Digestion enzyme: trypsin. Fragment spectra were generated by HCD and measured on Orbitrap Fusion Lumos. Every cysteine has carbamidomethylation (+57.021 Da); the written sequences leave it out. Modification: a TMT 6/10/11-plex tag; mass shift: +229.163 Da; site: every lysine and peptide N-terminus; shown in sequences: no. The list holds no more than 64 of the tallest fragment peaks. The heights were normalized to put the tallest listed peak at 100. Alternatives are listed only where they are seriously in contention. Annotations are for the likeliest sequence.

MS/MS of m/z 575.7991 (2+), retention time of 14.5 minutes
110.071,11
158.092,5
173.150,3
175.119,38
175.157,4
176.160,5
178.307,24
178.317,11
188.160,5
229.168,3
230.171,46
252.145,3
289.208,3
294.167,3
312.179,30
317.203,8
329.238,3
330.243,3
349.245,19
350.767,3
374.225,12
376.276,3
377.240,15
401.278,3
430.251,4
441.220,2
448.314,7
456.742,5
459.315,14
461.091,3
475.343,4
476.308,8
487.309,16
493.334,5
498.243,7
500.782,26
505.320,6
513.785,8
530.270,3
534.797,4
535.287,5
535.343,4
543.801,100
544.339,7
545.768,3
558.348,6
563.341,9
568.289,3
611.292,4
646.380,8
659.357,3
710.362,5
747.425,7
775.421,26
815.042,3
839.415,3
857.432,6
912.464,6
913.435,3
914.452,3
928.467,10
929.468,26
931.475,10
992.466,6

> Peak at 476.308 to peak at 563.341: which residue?
The residue matching the gap of 87.033 is serine (S), residue mass 87.032.

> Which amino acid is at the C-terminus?
Arginine, i.e. R.

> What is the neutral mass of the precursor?
Applying (m/z − 1.00728) × 2 yields 1149.584 Da.

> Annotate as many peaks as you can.
m/z 175.119: y(1)
m/z 312.179: y(2)
m/z 441.220: y(3)
m/z 377.240: b(1)
m/z 476.308: b(2)
m/z 563.341: b(3)
m/z 839.415: b(5)
m/z 158.092: y(1)-NH3
m/z 294.167: y(2)-H2O
m/z 611.292: y(5)-CH4SO
m/z 710.362: y(6)-CH4SO
m/z 646.380: b(4)-CH4SO
m/z 775.421: b(5)-CH4SO
m/z 349.245: a(1)
m/z 448.314: a(2)
m/z 535.343: a(3)
m/z 543.801: prec-CH4SO++
m/z 110.071: immonium H
m/z 230.171: intact tag

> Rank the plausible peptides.
FVSM[Oxidation]EHR
Probability correct: 99%

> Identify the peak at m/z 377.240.
The peak at m/z 377.240 comes from b(1), that is, the first residue (F), charge 1+.

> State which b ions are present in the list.
b1, b2, b3 and b5.